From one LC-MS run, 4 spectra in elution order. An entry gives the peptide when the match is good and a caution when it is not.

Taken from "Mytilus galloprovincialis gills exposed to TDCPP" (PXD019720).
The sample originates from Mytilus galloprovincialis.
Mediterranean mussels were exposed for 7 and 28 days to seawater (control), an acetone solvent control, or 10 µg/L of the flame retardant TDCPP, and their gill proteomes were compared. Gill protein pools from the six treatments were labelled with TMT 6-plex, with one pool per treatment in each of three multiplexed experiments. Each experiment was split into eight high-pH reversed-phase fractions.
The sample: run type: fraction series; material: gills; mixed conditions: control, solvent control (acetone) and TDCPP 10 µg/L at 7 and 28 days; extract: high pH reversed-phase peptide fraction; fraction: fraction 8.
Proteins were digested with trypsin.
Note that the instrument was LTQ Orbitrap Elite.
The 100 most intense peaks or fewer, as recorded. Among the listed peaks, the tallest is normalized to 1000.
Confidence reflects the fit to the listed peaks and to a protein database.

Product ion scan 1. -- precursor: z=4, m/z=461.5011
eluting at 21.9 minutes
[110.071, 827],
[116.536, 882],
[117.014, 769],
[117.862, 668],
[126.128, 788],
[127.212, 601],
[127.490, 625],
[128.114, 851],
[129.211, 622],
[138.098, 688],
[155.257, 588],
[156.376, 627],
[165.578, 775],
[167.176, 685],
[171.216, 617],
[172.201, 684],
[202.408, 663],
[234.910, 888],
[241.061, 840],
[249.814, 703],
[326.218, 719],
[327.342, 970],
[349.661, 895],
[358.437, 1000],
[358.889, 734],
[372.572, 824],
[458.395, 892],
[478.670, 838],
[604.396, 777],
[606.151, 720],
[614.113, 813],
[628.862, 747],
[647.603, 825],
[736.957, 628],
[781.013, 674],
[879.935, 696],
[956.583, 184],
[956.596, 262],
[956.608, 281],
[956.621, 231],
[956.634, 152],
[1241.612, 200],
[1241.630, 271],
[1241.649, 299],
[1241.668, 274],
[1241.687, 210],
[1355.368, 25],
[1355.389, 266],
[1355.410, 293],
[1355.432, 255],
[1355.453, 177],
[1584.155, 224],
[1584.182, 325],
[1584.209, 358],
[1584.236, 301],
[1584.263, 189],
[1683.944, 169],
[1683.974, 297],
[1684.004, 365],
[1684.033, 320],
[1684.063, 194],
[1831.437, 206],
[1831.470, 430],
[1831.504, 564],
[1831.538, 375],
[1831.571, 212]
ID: unknown
Measured neutral mass: 1841.975 Da

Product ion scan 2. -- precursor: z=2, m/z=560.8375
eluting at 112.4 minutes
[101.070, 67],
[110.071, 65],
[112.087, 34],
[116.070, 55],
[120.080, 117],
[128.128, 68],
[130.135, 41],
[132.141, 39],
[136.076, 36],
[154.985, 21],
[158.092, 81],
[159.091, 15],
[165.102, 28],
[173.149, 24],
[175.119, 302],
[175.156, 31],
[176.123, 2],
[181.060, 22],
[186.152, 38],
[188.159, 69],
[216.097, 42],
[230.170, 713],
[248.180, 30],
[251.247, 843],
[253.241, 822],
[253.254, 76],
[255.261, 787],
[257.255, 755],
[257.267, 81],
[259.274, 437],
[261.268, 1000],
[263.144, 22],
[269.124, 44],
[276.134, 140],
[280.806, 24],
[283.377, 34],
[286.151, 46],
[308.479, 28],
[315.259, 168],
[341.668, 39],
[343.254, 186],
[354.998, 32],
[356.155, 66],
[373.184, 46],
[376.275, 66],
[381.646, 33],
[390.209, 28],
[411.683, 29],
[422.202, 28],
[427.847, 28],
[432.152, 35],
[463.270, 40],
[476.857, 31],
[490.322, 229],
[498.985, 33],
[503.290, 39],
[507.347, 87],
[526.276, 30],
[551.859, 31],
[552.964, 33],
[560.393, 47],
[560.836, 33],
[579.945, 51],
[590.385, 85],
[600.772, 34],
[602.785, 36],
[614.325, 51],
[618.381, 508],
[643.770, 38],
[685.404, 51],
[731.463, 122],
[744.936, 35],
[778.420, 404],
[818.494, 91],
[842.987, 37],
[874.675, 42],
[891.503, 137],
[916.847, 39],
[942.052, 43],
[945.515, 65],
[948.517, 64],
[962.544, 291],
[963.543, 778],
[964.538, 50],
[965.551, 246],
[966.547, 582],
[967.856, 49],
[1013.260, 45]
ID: (+229.16)-IFQLSQR
Chance of being right: 0.75
Could also be: something unlisted (prob. 0.25)
Measured neutral mass: 1119.660 Da
Fragment ions: 230.170 whole tag; 618.381 b3; 778.420 y6; 175.119 y1; 490.322 b2; 343.254 b1; 315.259 a1; 731.463 b4; 120.080 imm(F); 818.494 b5; 590.385 a3; 158.092 y1-NH3; 128.128 tag reporter; 101.070 imm(Q); 614.325 y5-NH3; 373.184 y3-NH3; 286.151 y2-NH3; 130.135 tag reporter; 503.290 y4; 112.087 imm(R-NH3); 560.836 precursor(2+); 390.209 y3; 176.123 y1 M+1

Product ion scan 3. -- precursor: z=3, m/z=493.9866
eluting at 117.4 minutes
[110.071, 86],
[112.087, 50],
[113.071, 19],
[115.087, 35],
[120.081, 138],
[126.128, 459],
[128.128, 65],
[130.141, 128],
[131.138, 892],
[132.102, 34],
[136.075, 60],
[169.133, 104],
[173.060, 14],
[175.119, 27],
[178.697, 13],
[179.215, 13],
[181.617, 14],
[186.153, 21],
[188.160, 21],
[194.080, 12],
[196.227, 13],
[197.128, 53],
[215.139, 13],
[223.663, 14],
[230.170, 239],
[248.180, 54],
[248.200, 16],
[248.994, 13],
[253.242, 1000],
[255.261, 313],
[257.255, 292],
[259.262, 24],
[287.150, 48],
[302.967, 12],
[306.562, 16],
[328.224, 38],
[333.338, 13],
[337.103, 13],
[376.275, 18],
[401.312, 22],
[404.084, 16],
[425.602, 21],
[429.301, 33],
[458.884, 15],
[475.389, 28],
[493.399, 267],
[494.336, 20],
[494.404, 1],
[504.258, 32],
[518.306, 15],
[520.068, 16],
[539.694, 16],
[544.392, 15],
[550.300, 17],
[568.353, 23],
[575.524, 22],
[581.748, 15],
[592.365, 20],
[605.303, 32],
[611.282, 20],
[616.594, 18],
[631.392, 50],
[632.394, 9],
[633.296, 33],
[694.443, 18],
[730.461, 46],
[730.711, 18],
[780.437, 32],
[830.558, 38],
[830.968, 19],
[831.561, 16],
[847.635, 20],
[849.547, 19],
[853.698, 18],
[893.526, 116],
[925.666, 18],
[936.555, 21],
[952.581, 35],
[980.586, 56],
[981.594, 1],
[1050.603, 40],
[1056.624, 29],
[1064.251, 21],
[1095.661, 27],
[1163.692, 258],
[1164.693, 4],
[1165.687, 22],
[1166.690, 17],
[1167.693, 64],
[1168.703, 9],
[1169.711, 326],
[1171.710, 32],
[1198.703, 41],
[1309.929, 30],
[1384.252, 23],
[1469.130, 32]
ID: (+229.16)-K(+229.16)YVFRPVI
Chance of being right: 0.85
Could also be: something unlisted (prob. 0.15)
Calculated monoisotopic mass: 1478.9379 Da | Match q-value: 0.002 | Organism: Mytilus galloprovincialis | Measured neutral mass: 1478.938 Da
Fragment ions: 131.138 tag reporter; 126.128 tag reporter; 230.170 whole tag; 120.081 imm(F); 130.141 tag reporter; 893.526 y7; 128.128 tag reporter; 136.075 imm(Y); 112.087 imm(R-NH3); 631.392 y5; 730.461 y6; 328.224 y3; 132.102 y1; 568.353 b5-NH3(2+); 632.394 y5 M+1

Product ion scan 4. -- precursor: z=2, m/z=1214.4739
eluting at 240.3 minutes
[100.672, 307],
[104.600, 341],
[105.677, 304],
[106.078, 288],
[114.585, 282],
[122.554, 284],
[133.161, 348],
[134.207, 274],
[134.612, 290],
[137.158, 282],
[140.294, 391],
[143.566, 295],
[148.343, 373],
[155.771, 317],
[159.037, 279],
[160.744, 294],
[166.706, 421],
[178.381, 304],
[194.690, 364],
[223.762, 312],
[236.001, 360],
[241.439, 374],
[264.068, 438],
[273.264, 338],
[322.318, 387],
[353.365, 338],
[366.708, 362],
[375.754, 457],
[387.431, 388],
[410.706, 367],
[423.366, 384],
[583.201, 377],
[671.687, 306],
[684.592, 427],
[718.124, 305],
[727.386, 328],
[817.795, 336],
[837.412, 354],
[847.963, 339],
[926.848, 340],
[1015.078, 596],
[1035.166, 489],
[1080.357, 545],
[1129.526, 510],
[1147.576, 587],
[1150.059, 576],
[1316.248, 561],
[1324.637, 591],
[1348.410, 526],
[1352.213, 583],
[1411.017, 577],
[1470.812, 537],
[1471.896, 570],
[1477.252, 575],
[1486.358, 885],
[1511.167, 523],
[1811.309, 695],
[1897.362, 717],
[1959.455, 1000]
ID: not identified
Measured neutral mass: 2426.933 Da